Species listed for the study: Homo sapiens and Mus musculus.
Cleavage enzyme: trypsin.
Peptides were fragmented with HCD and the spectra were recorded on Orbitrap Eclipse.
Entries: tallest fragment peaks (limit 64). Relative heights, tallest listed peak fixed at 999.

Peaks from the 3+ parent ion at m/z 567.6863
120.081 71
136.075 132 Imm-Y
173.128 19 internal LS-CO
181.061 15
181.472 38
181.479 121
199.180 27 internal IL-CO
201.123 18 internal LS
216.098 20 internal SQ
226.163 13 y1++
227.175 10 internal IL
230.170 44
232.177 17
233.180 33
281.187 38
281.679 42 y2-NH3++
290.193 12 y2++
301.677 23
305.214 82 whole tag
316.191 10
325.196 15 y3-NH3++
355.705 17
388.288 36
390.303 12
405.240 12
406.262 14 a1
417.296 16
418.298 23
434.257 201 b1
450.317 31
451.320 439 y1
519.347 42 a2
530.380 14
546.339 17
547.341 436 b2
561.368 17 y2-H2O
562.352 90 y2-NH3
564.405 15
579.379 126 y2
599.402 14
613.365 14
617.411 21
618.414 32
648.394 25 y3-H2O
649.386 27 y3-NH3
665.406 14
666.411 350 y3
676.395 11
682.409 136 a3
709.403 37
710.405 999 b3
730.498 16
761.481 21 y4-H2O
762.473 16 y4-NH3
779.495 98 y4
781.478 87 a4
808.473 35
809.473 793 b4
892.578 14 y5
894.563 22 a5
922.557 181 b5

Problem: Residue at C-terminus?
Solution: K, that is, lysine.

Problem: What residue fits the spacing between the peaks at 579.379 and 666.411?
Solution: Delta = 87.032; match: serine (S) (residue mass 87.032).

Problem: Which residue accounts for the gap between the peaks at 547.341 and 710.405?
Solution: For a gap of 163.064, the match is tyrosine (Y), with residue mass 163.063.

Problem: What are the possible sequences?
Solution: [TMTpro]-ELYVILSQK[TMTpro]
Confidence: firm, 99%
Alternatives: none found

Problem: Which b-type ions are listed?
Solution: b1, b2, b3, b4 and b5.

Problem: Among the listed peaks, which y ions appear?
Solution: y1, y2, y3, y4 and y5.

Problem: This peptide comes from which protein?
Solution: Vacuolar fusion protein CCZ1 homolog (Ccz1, Q8C1Y8, Mus musculus), residues 446 to 454.

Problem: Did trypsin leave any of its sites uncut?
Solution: Missed sites: 0.